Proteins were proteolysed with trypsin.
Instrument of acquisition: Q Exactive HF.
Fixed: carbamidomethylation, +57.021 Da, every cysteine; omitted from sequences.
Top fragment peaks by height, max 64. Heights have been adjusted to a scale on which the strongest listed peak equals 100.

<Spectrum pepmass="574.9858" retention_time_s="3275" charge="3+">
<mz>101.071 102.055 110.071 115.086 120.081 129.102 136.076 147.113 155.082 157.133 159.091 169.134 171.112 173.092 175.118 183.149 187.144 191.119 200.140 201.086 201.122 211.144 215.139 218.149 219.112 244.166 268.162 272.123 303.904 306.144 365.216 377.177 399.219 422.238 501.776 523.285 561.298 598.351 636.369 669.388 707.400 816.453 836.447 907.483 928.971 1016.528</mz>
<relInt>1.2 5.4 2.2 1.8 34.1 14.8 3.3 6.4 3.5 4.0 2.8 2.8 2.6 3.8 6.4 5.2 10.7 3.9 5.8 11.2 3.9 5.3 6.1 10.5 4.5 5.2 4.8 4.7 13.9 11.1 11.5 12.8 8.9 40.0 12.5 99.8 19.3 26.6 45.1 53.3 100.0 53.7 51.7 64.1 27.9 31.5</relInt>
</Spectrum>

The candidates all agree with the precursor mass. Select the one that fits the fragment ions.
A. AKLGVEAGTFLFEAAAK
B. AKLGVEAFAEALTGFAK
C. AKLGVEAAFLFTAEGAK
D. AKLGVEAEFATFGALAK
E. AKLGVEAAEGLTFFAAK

Answer: B
Tally of matched b and y ions: 5 for A, 14 for B, 6 for C, 7 for D and 5 for E.

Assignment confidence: very strong
Peak assignments:
- 102.055: imm E
- 120.081: imm F
- 129.102: y1-H2O
- 147.113: y1
- 171.112: internal-LG
- 173.092: internal-EA-CO
- 187.144: internal-LT-CO
- 191.119: internal-AF-CO
- 200.140: b2
- 201.086: internal-EA
- 201.122: y2-NH3
- 215.139: internal-LT
- 218.149: y2
- 219.112: internal-AF
- 272.123: internal-AEA
- 306.144: internal-TGF
- 365.216: y3
- 377.177: internal-TGFA
- 399.219: internal-LGVE
- 422.238: y4
- 523.285: y5
- 598.351: b6
- 636.369: y6
- 669.388: b7
- 707.400: y7
- 816.453: b8
- 836.447: y8
- 907.483: y9
- 1016.528: b10